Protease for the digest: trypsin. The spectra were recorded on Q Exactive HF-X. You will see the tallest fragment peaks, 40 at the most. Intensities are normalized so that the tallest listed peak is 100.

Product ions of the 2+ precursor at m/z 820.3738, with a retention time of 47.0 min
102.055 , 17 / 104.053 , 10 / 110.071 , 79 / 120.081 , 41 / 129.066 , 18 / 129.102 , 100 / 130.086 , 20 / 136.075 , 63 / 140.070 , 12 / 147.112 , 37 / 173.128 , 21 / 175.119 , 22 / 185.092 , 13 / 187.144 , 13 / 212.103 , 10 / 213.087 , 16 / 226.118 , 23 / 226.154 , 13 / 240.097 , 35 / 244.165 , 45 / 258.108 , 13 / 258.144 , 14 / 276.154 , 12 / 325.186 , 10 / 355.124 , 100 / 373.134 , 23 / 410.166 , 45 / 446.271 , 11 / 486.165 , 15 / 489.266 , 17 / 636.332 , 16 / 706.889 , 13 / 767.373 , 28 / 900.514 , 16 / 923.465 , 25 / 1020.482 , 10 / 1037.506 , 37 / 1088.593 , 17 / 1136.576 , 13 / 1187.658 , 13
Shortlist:
  EQDMVNGVMFNVEK (99%)
Molecular formula: C69H110N18O24S2
Theoretical neutral mass: 1638.7382 Da
Precursor error: -3.1 ppm
Bonds covered: 10 of 13
Neutral mass: 1638.733 Da
Specificity: one end was not made by the enzyme
Marked peaks:
| m/z | ion |
|---|---|
| 147.112 | y1 |
| 276.154 | y2 |
| 489.266 | y4 |
| 636.332 | y5 |
| 767.373 | y6 |
| 923.465 | y8 |
| 1037.506 | y9 |
| 1136.576 | y10 |
| 258.108 | b2 |
| 373.134 | b3 |
| 129.102 | y1-H2O |
| 130.086 | y1-NH3 |
| 258.144 | y2-H2O |
| 1020.482 | y9-NH3 |
| 240.097 | b2-H2O |
| 355.124 | b3-H2O |
| 486.165 | b4-H2O |
| 102.055 | a1 |
| 104.053 | immonium M |
| 120.081 | immonium F |